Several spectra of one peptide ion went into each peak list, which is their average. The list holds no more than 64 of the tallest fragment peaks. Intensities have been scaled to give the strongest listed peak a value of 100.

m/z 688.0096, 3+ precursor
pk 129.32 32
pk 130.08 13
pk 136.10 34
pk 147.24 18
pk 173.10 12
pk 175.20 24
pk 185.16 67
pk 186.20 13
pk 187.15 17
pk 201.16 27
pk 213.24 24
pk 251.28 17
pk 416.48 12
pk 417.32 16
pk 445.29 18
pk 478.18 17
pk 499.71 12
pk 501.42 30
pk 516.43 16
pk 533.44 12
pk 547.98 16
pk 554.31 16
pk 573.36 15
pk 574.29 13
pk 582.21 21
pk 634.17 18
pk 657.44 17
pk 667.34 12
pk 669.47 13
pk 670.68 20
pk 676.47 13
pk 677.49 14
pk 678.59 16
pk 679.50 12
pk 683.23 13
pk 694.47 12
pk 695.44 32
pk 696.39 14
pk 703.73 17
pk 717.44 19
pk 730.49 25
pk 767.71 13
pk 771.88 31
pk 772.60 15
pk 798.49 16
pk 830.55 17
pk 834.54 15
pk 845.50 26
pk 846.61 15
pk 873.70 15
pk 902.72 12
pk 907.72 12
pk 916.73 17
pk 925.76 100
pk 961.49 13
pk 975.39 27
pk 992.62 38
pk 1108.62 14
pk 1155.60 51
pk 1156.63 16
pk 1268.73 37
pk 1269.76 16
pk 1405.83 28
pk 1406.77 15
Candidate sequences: {"LVSGYHHLYFDNDNVLR": 0.99}
Formula: C94H136N26O27; Calculated monoisotopic mass: 2061.0068 Da; Cleavages seen: 11 of 16; Stretches of unproven order: S3-Y5, N12-D13, N14-L16
Ions assigned: y1 at 175.20; y4 at 501.42; y4++ at 251.28; y6 at 730.49; y7 at 845.50; y8 at 992.62; y9 at 1155.60; y10 at 1268.73; y11 at 1405.83; y11++ at 703.73; y12++ at 771.88; y15++ at 925.76; y16++ at 975.39; b2 at 213.24; b6 at 657.44; b8 at 907.72; y11-H2O++ at 694.47; a2 at 185.16; b8-H2O++ or b11+++ at 445.29; Y immonium at 136.10; y7 13C at 846.61; y9 13C at 1156.63; y10 13C at 1269.76; y11 13C at 1406.77

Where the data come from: Organism of origin: Zea mays. Frag. method: HCD. Low-resolution MS/MS; allow 0.5 m/z on fragment masses.